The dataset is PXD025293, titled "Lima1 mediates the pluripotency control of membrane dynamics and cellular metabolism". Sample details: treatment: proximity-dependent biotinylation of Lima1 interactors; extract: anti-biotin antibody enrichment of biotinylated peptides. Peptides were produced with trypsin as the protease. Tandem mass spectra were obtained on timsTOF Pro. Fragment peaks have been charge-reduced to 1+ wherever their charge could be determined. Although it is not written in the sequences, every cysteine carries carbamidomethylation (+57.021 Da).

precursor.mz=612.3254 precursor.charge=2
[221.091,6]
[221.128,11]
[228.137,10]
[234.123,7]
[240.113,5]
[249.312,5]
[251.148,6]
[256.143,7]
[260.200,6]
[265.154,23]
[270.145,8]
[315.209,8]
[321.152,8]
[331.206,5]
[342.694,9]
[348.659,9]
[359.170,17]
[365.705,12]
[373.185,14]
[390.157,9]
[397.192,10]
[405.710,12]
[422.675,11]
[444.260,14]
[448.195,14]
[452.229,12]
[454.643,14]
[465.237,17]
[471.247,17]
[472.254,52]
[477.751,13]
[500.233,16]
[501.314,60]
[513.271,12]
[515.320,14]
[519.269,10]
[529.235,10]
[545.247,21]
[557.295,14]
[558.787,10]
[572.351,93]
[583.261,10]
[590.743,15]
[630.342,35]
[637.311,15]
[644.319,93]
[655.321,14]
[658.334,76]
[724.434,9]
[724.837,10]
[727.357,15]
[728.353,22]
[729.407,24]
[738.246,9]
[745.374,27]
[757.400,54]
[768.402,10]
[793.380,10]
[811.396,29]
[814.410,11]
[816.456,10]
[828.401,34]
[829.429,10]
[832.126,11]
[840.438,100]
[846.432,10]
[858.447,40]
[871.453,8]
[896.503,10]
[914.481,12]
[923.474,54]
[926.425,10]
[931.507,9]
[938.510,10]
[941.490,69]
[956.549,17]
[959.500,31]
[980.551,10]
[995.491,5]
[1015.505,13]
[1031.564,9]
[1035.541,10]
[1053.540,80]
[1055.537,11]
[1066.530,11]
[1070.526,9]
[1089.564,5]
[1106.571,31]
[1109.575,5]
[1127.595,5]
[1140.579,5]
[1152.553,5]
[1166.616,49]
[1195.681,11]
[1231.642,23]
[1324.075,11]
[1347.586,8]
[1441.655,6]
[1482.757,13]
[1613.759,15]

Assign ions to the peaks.
mz,ion
840.438,b7-18
644.319,int(PNFWV)
658.334,b5
941.490,b8-18
757.400,b6
472.254,b4
858.447,b7
630.342,a5
959.500,b8
1106.571,b9
729.407,a6
265.154,y2
545.247,int(PNFW)
359.170,int(PNF)
448.195,int(NFW)
444.260,a4
931.507,a8
995.491,y8-18

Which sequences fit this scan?
1) IPNFWVTTFV [98%]

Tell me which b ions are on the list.
b4, b5, b6, b7, b8 and b9.

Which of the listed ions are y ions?
y2.

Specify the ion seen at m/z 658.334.
It is b5 at m/z 658.334: the first 5 residues (IPNFW), charge 1+.

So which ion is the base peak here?
The peak at m/z 840.438 belongs to b7-18, i.e. the first 7 residues (IPNFWVT), charge 1+ after loss of water.